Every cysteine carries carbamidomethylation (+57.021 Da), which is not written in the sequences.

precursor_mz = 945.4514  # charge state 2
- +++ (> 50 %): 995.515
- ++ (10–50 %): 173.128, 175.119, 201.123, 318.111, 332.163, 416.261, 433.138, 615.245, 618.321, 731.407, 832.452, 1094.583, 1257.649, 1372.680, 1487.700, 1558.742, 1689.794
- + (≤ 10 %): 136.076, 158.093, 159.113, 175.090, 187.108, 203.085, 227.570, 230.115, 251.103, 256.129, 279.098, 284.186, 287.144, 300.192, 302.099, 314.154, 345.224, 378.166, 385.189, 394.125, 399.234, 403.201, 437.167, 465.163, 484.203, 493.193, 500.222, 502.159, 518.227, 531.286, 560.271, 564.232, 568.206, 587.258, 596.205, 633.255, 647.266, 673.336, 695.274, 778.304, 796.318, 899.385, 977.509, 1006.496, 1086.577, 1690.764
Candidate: SIMADDYVYTISDAGLR (confidence 99%)
Chemical formula: C82H128N20O29S
Error: +0.3 ppm
Share of listed intensity explained: 89%
Bonds covered: 14 of 16
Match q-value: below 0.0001
Source protein: Lipoprotein (MXAN_7023, Q1CWT7)
Protein positions: 692-708
Residues the ladder does not order: S1-I2, G15-L16
Annotated peaks: {"136.076": "imm(Y)", "158.093": "y1-NH3", "173.128": "a2", "175.090": "internal MA-CO", "175.119": "y1", "201.123": "b2", "203.085": "internal MA", "251.103": "internal DY-CO", "279.098": "internal DY", "302.099": "internal ADD", "314.154": "b3-H2O", "318.111": "internal MAD", "332.163": "b3", "345.224": "y3", "378.166": "internal DYV", "385.189": "b4-H2O", "394.125": "internal DDY", "399.234": "y4-NH3", "403.201": "b4", "416.261": "y4", "433.138": "internal MADD", "465.163": "internal ADDY", "493.193": "internal DDYV", "500.222": "b5-H2O", "518.227": "b5", "531.286": "y5", "615.245": "b6-H2O", "618.321": "y6", "633.255": "b6", "731.407": "y7", "778.304": "b7-H2O", "796.318": "b7", "832.452": "y8", "977.509": "y9-H2O", "995.515": "y9", "1094.583": "y10", "1257.649": "y11", "1372.680": "y12", "1487.700": "y13", "1558.742": "y14"}

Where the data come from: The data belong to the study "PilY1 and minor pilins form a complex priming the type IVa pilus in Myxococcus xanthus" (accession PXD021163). Species sampled: Myxococcus xanthus DK 1622. The sample: strain: DK1622 derivative. Protein cleavage by trypsin. The spectra were recorded on Q Exactive.